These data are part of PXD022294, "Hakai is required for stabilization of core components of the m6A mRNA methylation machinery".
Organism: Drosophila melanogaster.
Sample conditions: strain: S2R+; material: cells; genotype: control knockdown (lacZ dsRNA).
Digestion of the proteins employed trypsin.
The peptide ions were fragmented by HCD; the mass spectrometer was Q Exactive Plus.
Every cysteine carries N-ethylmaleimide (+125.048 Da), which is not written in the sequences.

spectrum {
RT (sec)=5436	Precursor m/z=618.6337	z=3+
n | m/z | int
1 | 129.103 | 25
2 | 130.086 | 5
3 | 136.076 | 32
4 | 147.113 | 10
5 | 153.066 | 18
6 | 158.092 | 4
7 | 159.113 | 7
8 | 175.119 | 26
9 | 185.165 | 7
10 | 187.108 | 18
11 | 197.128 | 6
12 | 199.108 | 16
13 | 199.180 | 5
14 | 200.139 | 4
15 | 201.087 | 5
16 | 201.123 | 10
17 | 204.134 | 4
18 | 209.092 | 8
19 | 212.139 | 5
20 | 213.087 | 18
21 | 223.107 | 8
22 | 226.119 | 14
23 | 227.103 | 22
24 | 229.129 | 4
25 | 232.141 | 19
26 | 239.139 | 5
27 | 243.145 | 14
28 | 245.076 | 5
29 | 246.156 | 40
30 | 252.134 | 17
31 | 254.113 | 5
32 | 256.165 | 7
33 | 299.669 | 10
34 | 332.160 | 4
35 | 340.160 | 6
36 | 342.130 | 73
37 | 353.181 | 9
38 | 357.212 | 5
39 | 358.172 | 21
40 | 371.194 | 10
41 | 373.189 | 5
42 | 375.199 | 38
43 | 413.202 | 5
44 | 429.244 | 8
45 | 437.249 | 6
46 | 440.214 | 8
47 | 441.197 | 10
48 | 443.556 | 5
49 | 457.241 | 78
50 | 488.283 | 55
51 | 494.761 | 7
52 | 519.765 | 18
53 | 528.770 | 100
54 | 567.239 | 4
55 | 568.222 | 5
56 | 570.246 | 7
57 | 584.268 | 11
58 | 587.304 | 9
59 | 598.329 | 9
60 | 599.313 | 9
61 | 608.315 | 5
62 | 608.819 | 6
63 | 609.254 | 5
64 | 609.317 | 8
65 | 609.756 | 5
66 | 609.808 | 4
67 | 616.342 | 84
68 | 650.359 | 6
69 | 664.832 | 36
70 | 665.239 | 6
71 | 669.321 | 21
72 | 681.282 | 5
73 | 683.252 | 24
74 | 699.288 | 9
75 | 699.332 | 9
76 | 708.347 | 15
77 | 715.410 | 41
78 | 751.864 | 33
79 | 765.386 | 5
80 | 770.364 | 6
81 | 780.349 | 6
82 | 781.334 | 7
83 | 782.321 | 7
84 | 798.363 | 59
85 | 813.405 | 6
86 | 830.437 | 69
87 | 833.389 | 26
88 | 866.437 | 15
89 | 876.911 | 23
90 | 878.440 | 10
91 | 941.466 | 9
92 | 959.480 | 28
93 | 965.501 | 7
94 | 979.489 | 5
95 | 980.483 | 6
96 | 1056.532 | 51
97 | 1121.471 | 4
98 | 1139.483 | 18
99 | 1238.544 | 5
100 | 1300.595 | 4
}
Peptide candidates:
1) NKDVPDEPEDVQIEAR	99%
Calculated mass: 1852.8803 Da
Matched intensity: 68%
Cleavages seen: 14 of 15
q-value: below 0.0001
Labelled peaks:
y1-NH3+ 158.092
y1+ 175.119
int VP 197.128
int EP-CO 199.108
int EA 201.087
int EP-H2O 209.092
int PD 213.087
b2-NH3+ 226.119
int EP 227.103
y2-NH3+ 229.129
b2+ 243.145
int DE 245.076
y2+ 246.156
y5-H2O++ 299.669
b3-H2O+ 340.160
int PDE 342.130
int QIE-H2O 353.181
b3+ 358.172
int QIE 371.194
y3+ 375.199
a4+ 429.244
b4-NH3+ 440.214
int VPDE 441.197
b4+ 457.241
y4+ 488.283
y9-H2O++ 519.765
y9++ 528.770
int PDEPE 568.222
b10++ 570.246
y5-H2O+ 598.329
y5-NH3+ 599.313
y5+ 616.342
b6+ 669.321
int PDEPED 683.252
y12++ 699.332
y6+ 715.410
a7+ 770.364
b7-H2O+ 780.349
b7-NH3+ 781.334
b7+ 798.363
y7-NH3+ 813.405
y7+ 830.437
y8-H2O+ 941.466
y8+ 959.480
y9+ 1056.532
b10-H2O+ 1121.471
b10+ 1139.483
b11+ 1238.544
y11+ 1300.595